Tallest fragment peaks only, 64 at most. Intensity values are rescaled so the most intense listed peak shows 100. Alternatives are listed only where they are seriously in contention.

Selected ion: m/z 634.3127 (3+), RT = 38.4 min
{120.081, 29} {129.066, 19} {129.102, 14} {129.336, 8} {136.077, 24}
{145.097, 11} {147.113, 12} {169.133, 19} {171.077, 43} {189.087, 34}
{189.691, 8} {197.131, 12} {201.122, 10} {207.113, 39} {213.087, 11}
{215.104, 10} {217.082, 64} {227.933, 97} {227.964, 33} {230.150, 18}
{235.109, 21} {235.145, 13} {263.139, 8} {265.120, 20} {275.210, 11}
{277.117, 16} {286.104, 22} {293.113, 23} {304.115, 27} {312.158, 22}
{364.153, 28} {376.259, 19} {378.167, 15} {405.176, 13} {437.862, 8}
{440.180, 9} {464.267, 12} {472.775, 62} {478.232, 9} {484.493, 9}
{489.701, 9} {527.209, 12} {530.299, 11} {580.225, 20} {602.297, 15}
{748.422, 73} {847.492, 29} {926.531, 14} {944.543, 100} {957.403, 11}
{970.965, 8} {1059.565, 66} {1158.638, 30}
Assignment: TDSFEYVDPVDGTVTKK, probability 0.99
Modifications: none
Error: +3.2 ppm
Explained intensity: 72%
Bond coverage: 11 of 16
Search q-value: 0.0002
Measured neutral mass: 1899.916 Da
Labelled peaks: 147.113 (y1), 275.210 (y2), 376.259 (y3), 748.422 (y7), 847.492 (y8), 944.543 (y9), 472.775 (y9^2), 1059.565 (y10), 1158.638 (y11), 217.082 (b2), 304.115 (b3), 580.225 (b5), 129.102 (y1-H2O), 926.531 (y9-H2O), 464.267 (y9-NH3^2), 286.104 (b3-H2O), 189.087 (a2), 201.122 (internal TV), 207.113 (internal SF-CO), 213.087 (internal DP), 215.104 (internal VD), 230.150 (internal TK), 235.109 (internal SF), 235.145 (internal YV-CO), 263.139 (internal YV), 265.120 (internal EY-CO), 277.117 (internal FE), 293.113 (internal EY), 312.158 (internal VDP), 364.153 (internal SFE), 378.167 (internal YVD), 440.180 (internal FEY), 120.081 (Imm-F), 136.077 (Imm-Y)

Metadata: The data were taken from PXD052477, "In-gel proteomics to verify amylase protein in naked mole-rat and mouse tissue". The study's record names Mus musculus and Heterocephalus glaber. Sample details: extract: in-gel tryptic digest. The digestion used trypsin. These are HCD spectra acquired on Orbitrap Exploris 480.